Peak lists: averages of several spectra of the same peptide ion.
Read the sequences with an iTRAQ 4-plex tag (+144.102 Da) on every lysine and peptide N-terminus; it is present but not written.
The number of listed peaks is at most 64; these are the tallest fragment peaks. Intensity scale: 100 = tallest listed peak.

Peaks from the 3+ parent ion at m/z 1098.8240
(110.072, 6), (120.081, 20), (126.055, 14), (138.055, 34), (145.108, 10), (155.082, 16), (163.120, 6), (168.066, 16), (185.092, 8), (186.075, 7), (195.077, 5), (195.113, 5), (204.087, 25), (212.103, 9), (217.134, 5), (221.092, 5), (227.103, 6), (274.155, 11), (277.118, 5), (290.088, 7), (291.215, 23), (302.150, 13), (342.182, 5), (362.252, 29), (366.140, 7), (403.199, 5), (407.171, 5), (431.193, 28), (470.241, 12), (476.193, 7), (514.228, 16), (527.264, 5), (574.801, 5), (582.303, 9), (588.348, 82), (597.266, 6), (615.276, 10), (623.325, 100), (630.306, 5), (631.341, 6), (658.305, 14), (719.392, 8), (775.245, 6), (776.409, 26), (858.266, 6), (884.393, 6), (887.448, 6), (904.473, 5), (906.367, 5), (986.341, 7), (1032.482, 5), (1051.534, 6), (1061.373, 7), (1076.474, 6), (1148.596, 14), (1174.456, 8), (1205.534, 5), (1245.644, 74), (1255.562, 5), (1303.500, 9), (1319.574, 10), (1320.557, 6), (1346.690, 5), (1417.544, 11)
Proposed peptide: M(+15.99)DS(+79.97)SNTQGIENPGFETTPPFQGMPEAK (leaning); or M(+15.99)DSS(+79.97)NTQGIENPGFETTPPFQGMPEAK (doubtful)
The site of the modification is ambiguous.
Fragment ions, assuming the first: 120.081 imm. F, 145.108 whole tag, 155.082 PG internal, 195.113 PP internal, 212.103 NP internal, 227.103 PE internal, 277.118 FE internal, 291.215 y1, 302.150 PGF internal, 342.182 PPF internal, 362.252 y2, 407.171 b2, 431.193 SNTQ internal, 470.241 PPFQ internal, 476.193 b3-H3PO4, 527.264 PPFQG internal, 574.801 y9++, 588.348 y4, 623.325 y10++, 658.305 PPFQGM internal, 719.392 y5, 775.245 b5, 776.409 y6, 887.448 y7-NH3, 904.473 y7, 906.367 b7-H3PO4, 986.341 b7-H2O, 1051.534 y8, 1061.373 b8, 1076.474 b9-H3PO4, 1148.596 y9, 1174.456 b9, 1205.534 b10-H3PO4, 1245.644 y10, 1303.500 b10, 1319.574 b11-H3PO4, 1320.557 b11-H3PO4 isotope, 1346.690 y11, 1417.544 b11

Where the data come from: The sample analysed here came from Mus musculus. Fragmentation: HCD.